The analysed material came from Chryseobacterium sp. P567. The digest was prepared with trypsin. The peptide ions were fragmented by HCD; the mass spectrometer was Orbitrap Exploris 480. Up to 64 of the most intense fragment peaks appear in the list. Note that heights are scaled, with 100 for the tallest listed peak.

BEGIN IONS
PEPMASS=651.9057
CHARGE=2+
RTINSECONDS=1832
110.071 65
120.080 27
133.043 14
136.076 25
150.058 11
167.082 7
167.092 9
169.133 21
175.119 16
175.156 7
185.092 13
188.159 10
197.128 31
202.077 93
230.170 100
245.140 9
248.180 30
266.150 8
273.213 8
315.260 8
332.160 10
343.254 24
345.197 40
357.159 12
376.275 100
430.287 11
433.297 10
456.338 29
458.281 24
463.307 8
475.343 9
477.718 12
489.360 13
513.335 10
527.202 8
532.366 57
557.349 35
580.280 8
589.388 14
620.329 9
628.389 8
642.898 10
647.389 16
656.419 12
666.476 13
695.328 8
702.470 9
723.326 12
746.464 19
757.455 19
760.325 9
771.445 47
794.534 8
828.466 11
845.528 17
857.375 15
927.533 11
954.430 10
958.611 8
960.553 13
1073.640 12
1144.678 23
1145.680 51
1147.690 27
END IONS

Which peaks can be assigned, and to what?
376.275: y1 | 475.343: y2 | 532.366: y3 | 647.389: y4 | 746.464: y5 | 845.528: y6 | 958.611: y7 | 345.197: b1 | 458.281: b2 | 557.349: b3 | 656.419: b4 | 771.445: b5 | 828.466: b6 | 927.533: b7 | 430.287: a2 | 642.898: p-H2O^2 | 230.170: tag ion

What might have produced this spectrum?
#1 (tmt)-DIVVDGVK(tmt) (prob. 99%)

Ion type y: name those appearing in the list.
y1, y2, y3, y4, y5, y6 and y7.